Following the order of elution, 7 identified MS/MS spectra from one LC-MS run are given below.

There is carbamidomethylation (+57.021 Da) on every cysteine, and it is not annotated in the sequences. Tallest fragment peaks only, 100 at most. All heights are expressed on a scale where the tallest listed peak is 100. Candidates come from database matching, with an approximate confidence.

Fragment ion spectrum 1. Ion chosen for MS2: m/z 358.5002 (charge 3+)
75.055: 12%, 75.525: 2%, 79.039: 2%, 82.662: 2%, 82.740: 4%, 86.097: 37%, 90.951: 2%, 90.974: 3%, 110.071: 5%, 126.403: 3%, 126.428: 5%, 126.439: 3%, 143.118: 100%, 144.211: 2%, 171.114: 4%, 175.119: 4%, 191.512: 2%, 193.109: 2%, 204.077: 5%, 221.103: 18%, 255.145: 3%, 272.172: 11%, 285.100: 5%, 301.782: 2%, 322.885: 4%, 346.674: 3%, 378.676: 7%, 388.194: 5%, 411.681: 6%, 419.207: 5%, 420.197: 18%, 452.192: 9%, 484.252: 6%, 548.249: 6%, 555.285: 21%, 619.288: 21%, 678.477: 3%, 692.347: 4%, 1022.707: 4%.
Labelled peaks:
y1 175.12
y2 272.17
y3 419.21
y4 548.25
y5 619.29
y6²⁺ 378.68
y7²⁺ 452.19
b2 171.11
y2-NH3 255.15
y4-CH4SO 484.25
y5-CH4SO 555.29
y6-CH4SO 692.35
y7-CH4SO²⁺ 420.20
a2 143.12
internal M[+15.9949]H 285.10
imm L/I 86.10
imm H 110.07
Best hit: GIM[+15.9949]HAEM[+15.9949]PR (0.99)

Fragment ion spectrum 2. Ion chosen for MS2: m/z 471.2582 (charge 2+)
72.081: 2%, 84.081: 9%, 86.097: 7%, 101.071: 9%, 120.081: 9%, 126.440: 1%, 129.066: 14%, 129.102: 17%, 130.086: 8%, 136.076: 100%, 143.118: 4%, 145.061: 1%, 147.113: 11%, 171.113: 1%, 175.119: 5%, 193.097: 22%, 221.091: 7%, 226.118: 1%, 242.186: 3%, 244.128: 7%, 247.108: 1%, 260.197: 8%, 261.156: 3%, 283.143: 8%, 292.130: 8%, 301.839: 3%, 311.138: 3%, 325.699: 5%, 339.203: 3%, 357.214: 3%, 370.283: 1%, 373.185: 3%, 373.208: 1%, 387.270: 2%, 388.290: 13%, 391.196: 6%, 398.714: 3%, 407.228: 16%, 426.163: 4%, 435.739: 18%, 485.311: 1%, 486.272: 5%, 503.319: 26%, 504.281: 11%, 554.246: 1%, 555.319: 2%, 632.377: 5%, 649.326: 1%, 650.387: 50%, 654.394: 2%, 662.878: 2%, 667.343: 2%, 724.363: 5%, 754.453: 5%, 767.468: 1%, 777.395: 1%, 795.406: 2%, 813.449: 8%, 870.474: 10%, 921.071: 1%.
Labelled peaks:
y1 147.11
y2 260.20
y3 388.29
y4 503.32
y5 650.39
y5²⁺ 325.70
y6 813.45
y6²⁺ 407.23
y7 870.47
y7²⁺ 435.74
b2 129.07
b3 292.13
b7 795.41
y1-H2O 129.10
y1-NH3 130.09
y2-H2O 242.19
y3-H2O 370.28
y4-H2O 485.31
y5-H2O 632.38
y6-NH3²⁺ 398.71
b7-H2O 777.40
a2 101.07
internal GY-CO 193.10
internal GY 221.09
internal DK 244.13
internal YF-CO 283.14
internal YF 311.14
internal DKL 357.21
internal FDK 391.20
internal YFD 426.16
internal FDKL 504.28
imm K-NH3 84.08
imm L/I 86.10
imm F 120.08
imm Y 136.08
Best hit: AGYFDKLK (0.99)

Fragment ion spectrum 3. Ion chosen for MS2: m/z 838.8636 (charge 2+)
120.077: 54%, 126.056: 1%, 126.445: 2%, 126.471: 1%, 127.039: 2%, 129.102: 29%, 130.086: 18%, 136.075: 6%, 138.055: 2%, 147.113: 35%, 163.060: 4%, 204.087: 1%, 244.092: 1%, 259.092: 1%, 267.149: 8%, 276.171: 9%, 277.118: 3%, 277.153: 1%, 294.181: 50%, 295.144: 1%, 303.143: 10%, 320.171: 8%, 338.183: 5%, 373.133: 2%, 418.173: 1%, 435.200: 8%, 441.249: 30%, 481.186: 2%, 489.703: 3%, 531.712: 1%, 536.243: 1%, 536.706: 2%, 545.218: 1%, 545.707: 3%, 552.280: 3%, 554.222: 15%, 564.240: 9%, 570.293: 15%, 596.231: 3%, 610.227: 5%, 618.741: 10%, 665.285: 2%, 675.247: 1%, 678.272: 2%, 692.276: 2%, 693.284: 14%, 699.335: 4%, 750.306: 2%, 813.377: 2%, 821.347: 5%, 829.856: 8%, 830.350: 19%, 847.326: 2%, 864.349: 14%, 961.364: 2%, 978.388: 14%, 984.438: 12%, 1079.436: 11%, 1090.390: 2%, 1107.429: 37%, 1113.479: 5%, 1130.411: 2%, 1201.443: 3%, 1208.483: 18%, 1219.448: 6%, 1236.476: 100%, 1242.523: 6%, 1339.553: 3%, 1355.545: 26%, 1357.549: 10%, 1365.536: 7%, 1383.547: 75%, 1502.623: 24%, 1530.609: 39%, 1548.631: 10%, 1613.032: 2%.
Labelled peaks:
y1 147.11
y2 294.18
y3 441.25
y4 570.29
y5 699.34
y6 813.38
y8 984.44
y9 1113.48
y10 1242.52
y11 1357.55
b2 320.17
b3 435.20
b4 564.24
b5 693.28
b6 750.31
b7 864.35
b8 978.39
b8²⁺ 489.70
b9 1107.43
b9²⁺ 554.22
b10 1236.48
b10²⁺ 618.74
b11 1383.55
b11²⁺ 692.28
b12 1530.61
y1-H2O 129.10
y1-NH3 130.09
y2-H2O 276.17
y2-NH3 277.15
y4-H2O 552.28
y11-H2O 1339.55
b2-NH3 303.14
b3-NH3 418.17
b7-NH3 847.33
b8-NH3 961.36
b8-NH3²⁺ 481.19
b9-H2O²⁺ 545.22
b9-NH3²⁺ 545.71
b10-NH3 1219.45
b10-NH3²⁺ 610.23
b11-H2O 1365.54
a4 536.24
a5 665.29
a9 1079.44
a10 1208.48
a11 1355.55
a12 1502.62
precursor-H2O²⁺ 829.86
precursor-NH3²⁺ 830.35
internal NE 244.09
internal EE 259.09
internal FF-CO 267.15
internal EF 277.12
internal FF 295.14
internal NEE 373.13
imm Y 136.08
Best hit: YRDEEGNNEEFFK (0.99)

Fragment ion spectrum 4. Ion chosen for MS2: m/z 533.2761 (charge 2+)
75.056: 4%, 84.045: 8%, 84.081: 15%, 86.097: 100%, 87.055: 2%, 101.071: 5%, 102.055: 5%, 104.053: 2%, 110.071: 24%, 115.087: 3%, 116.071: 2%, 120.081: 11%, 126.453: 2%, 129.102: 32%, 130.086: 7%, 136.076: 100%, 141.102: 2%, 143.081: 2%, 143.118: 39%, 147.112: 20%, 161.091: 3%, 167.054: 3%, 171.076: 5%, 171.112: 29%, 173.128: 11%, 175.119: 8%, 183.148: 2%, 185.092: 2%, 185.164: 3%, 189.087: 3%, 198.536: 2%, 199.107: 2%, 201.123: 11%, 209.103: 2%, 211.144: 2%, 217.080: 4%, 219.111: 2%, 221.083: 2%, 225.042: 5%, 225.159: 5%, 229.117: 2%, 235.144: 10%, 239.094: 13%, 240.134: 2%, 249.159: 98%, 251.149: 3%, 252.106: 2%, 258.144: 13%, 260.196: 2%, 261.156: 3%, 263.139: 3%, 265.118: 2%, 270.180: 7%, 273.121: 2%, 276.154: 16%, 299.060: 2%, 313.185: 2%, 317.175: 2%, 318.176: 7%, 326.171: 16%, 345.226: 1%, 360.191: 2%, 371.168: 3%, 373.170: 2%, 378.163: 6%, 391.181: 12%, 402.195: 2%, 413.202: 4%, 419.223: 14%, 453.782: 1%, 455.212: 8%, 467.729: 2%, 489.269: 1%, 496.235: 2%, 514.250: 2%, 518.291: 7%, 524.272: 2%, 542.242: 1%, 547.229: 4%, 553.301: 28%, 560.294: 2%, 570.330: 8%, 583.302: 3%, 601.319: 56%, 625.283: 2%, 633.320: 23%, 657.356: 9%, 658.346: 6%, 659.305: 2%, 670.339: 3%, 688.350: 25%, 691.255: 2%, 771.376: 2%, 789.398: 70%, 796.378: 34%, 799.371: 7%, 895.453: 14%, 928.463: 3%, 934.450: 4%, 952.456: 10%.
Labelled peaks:
y1 147.11
y2 276.15
y3 391.18
y5 601.32
y6 688.35
y7 789.40
y8 952.46
y1-H2O 129.10
y1-NH3 130.09
y2-H2O 258.14
y3-H2O 373.17
y5-H2O 583.30
y6-H2O 670.34
y8-H2O 934.45
y8-H2O²⁺ 467.73
b3-H2O 360.19
b6-H2O 657.36
a2 249.16
precursor-H2O²⁺ 524.27
internal TS-CO 161.09
internal TS-H2O 171.08
internal PL-CO 183.15
internal SP 185.09
internal TS 189.09
internal LD-CO 201.12
internal PL 211.14
internal LD 229.12
internal YT 265.12
internal PLD 326.17
internal SPLD 413.20
internal PLDE 455.21
imm E-H2O 84.05
imm K-NH3 84.08
imm L/I 86.10
imm E 102.06
imm Y 136.08
Best hit: LYTSPLDEK (0.99)
Apparently also in the isolation window: GIVYDVTGNK [z=2] - b2 171.11, y2 261.16, b3 270.18, y3 318.18, y4 419.22, y5 518.29, y6 633.32, y7 796.38, y8 895.45

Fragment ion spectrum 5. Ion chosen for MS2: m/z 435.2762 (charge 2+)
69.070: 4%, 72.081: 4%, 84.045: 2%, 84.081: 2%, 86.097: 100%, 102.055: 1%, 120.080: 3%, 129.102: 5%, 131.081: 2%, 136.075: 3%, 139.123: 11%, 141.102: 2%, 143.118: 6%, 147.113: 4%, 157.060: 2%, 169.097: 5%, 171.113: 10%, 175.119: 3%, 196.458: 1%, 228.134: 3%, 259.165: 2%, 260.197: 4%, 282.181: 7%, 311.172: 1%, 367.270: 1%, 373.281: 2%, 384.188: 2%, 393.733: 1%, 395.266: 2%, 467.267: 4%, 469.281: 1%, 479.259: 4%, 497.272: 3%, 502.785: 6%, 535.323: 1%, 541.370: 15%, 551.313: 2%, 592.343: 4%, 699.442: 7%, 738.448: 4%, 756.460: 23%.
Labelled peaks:
y1 147.11
y2 260.20
y3 373.28
y5 541.37
y7 699.44
y8 756.46
b2 171.11
b3 228.13
b6 497.27
y1-H2O 129.10
y8-H2O 738.45
b4-H2O 311.17
b6-H2O 479.26
b7-H2O 592.34
a2 143.12
internal PA-CO 141.10
internal PA 169.10
internal PAL 282.18
internal PALL 395.27
imm K-NH3 84.08
imm L/I 86.10
Best hit: IGGTPALLK (0.99)

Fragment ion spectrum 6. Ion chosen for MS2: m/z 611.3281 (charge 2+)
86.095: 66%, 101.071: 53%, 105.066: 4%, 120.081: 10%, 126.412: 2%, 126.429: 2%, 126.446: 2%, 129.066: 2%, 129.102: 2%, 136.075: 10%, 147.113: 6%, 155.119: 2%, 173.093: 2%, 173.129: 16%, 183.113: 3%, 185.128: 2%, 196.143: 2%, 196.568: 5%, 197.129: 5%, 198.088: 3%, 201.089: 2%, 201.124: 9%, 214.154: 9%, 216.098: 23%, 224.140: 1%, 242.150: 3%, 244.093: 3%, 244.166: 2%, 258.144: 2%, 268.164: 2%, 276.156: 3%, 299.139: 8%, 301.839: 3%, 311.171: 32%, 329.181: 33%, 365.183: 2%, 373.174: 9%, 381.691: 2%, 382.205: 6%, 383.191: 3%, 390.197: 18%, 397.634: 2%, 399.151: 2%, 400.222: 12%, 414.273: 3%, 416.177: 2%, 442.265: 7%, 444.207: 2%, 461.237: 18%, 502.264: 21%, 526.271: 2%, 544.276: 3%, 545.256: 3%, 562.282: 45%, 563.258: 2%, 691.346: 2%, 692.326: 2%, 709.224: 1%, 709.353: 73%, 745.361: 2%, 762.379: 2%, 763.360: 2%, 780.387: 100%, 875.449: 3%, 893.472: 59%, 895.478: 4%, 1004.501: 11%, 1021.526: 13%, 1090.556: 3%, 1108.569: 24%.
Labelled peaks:
y1 147.11
y2 276.16
y3 390.20
y4 461.24
y5 562.28
y6 709.35
y7 780.39
y8 893.47
y9 1021.53
y10 1108.57
b2 201.12
b3 329.18
b4 442.27
y1-H2O 129.10
y2-H2O 258.14
y3-NH3 373.17
y4-NH3 444.21
y5-H2O 544.28
y5-NH3 545.26
y6-H2O 691.35
y6-NH3 692.33
y7-H2O 762.38
y7-NH3 763.36
y7-H2O²⁺ 381.69
y8-H2O 875.45
y9-NH3 1004.50
y9-H2O²⁺ 502.26
y10-H2O 1090.56
b2-H2O 183.11
b3-H2O 311.17
a2 173.13
a4 414.27
internal TA 173.09
internal LA 185.13
internal SQ-H2O 198.09
internal QL-CO 214.15
internal SQ 216.10
internal QL 242.15
internal NE 244.09
internal SQLA 400.22
internal TANE 416.18
imm L/I 86.10
imm Q 101.07
imm F 120.08
Best hit: ISQLAFTANEK (0.99)

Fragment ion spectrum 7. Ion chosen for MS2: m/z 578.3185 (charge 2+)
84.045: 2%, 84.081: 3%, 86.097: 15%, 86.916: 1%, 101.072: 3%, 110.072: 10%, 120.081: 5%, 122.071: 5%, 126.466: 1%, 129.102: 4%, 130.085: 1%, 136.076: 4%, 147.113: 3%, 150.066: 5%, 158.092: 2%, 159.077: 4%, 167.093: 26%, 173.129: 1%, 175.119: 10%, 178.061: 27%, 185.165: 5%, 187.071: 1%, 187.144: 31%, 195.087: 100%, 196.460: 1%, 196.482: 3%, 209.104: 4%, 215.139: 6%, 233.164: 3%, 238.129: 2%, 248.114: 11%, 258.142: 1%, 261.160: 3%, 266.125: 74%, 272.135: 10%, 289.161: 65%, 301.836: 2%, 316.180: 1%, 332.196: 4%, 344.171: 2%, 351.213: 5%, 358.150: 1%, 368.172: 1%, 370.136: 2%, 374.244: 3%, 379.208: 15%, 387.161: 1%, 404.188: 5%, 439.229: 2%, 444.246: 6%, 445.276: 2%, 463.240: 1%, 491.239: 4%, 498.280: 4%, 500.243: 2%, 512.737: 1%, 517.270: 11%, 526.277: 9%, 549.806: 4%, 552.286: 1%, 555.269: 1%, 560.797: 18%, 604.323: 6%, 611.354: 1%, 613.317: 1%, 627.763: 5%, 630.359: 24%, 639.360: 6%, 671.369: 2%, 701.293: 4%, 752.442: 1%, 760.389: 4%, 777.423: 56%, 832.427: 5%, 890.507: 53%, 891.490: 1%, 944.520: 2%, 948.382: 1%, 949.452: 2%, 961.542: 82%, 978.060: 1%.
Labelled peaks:
y1 175.12
y2 289.16
y3 404.19
y4 517.27
y5 630.36
y6 777.42
y7 890.51
y8 961.54
y9²⁺ 549.81
b2 195.09
b3 266.13
b4 379.21
b5 526.28
b6 639.36
b7 752.44
y1-NH3 158.09
y2-NH3 272.14
y3-NH3 387.16
y4-NH3 500.24
y6-NH3 760.39
y8-NH3 944.52
b3-H2O 248.11
a2 167.09
a3 238.13
a4 351.21
a5 498.28
internal HA 209.10
internal LF-CO 233.16
internal LF 261.16
internal ALF 332.20
internal LFL 374.24
imm L/I 86.10
imm H 110.07
imm F 120.08
Best hit: GHALFLLDNR (0.99)

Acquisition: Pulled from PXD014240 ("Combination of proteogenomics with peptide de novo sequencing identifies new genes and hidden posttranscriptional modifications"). Sample: Sordaria macrospora. The sample: strain: R19027 (wild type); genotype: wild type; genome: PRJNA391581; material: mycelium; time: 7 days; medium: BMM liquid medium; method: trypsin digestion, pH 8. The digestion used trypsin.